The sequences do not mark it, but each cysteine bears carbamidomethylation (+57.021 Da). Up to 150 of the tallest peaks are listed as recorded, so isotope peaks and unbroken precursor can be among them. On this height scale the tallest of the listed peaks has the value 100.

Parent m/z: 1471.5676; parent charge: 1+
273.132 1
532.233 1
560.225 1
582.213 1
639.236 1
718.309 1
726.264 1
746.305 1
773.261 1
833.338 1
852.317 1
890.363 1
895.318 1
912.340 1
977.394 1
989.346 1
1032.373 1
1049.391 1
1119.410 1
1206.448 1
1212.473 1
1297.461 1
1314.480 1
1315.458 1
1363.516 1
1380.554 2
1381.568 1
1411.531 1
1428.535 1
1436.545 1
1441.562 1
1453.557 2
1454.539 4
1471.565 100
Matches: {"VCYHWSGSCCR": 0.99}
Formula: C60H86N20O18S3
Calculated monoisotopic mass: 1470.5591 Da
Mass error: +0.8 ppm
Matched intensity: 96%
Bonds covered: 8 of 10
Observed mass: 1470.560 Da
Order taken from the database: V1-C2
Assignments:
mz,ion
582.213,y4+
639.236,y5+
726.264,y6+
912.340,y7+
1049.391,y8+
1212.473,y9+
560.225,b4+
746.305,b5+
833.338,b6+
890.363,b7+
977.394,b8+
1297.461,b10+
895.318,y7-NH3+
1032.373,y8-NH3+
1119.410,b9-H2O+
532.233,a4+
718.309,a5+
1453.557,p-H2O+
1454.539,p-NH3+
1471.565,p+

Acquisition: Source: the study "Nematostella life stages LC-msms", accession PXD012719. The sample is from Nematostella vectensis. Digested with trypsin. Mass spectrometer: Q Exactive. Peaks come from MaxQuant's processed lists, in which most multiply charged fragments are given as 1+.